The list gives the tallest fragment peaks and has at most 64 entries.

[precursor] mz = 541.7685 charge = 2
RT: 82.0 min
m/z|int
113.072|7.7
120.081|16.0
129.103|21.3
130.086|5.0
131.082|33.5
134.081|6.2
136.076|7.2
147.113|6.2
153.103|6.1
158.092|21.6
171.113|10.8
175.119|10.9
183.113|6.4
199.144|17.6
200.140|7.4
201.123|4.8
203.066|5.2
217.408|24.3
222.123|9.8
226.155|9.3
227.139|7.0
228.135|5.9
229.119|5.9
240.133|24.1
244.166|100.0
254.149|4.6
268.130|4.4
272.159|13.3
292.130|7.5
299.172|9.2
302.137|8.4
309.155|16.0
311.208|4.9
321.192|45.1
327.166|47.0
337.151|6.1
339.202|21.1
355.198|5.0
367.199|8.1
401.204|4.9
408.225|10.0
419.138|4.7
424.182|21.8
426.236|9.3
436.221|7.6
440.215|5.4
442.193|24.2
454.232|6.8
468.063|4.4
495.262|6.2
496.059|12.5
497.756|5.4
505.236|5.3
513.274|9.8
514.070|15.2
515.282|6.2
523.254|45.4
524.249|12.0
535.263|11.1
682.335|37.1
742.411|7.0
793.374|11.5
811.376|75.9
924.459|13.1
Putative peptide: [Carbamidomethyl]-TLEFC[Carbamidomethyl]LSR [moderate]
Explained peaks: 175.119 -> y1 +R | 535.263 -> y4 +C[Carbamidomethyl]LS | 682.335 -> y5 +F | 811.376 -> y6 +E | 924.459 -> y7 +L | 272.159 -> b2 +[Carbamidomethyl]-TL | 401.204 -> b3 +E | 158.092 -> y1-NH3 | 793.374 -> y6-H2O | 254.149 -> b2-H2O | 131.082 -> a1 | 244.166 -> a2 | 120.081 -> immonium F

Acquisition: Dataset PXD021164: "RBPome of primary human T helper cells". organism=Homo sapiens. Protease used: trypsin. Peptides were fragmented with HCD and the spectra were recorded on Q Exactive HF.